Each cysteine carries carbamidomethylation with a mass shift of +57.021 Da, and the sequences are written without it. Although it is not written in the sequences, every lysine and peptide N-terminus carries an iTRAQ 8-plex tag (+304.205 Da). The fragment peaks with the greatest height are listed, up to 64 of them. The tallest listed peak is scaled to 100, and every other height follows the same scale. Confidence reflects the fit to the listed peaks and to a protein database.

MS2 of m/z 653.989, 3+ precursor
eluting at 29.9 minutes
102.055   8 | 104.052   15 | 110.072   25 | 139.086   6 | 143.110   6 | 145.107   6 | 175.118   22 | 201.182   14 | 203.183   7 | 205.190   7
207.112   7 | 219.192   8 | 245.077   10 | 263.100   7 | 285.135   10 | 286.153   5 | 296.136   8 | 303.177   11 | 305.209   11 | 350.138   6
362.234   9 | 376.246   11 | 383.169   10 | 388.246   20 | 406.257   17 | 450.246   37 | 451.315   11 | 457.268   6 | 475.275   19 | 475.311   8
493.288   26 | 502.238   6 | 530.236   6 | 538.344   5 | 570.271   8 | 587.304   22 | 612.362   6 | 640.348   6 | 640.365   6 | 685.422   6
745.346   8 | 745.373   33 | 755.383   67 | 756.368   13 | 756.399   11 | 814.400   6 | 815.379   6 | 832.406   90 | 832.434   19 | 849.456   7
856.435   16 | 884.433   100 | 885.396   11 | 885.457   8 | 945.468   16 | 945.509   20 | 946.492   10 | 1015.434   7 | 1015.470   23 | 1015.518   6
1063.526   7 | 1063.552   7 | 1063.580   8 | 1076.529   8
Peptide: TSFDEMLSGTHFQR
Confidence: high
Modified residues: only the fixed ones; Chemical formula: C78[13C]7H130N23[15N]O27S; Backbone bonds with an ion: 12 of 13; From protein: 2-oxoglutarate dehydrogenase complex component E1 (OGDH, A0ABI7XWC9); Protein positions: 1062-1075; Order not shown by the fragments: G9-T10
Annotation:
b5: 884.43
y7: 832.41
b4: 755.38
y3: 450.25
y6: 745.37
b2: 493.29
Imm-H: 110.07
b6: 1015.47
y1: 175.12
y4: 587.30
b2-H2O: 475.28
b1: 406.26
a5: 856.44
Imm-M: 104.05
y2: 303.18
internal DE: 245.08
internal SGTH: 383.17
internal HF: 285.14
internal GTH: 296.14
y4-NH3: 570.27
y9: 1076.53
Imm-E: 102.06
internal FD: 263.10
y7-NH3: 815.38
b3: 640.37
y7-H2O: 814.40
a3: 612.36
y2-NH3: 286.15

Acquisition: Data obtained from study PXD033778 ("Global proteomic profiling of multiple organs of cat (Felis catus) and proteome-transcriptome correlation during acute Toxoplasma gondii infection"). Sample origin: Felis catus. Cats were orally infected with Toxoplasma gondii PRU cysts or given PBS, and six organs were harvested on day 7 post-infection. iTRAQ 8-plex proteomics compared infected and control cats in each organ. The sample: time: 7 days post-infection. Protein digestion was performed with trypsin. Run on TripleTOF 5600.